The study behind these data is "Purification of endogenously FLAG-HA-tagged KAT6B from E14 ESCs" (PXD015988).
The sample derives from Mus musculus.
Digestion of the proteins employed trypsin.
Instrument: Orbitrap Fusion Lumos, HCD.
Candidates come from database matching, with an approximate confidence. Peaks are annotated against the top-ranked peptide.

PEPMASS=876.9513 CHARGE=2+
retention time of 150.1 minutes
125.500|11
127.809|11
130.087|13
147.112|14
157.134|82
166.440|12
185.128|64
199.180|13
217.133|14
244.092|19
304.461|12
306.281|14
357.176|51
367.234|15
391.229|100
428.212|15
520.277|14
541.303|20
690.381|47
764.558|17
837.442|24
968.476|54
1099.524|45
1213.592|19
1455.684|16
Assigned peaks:
y1	147.112
y3	391.229
y4	520.277
y6	690.381
y7	837.442
y8	968.476
y9	1099.524
y12	1455.684
b2	185.128
b5	541.303
y1-NH3	130.087
a2	157.134
int DQ	244.092
int IDQ	357.176
Sequence: AIIDQLMMFGIEPFK
Confidence: 99%
Modifications: none
Calculated mass: 1751.8990 Da
Bond coverage: 10 of 14
From protein: Non-SMC condensin I complex, subunit G (Ncapg, E9PWG6)
Measured neutral mass: 1751.888 Da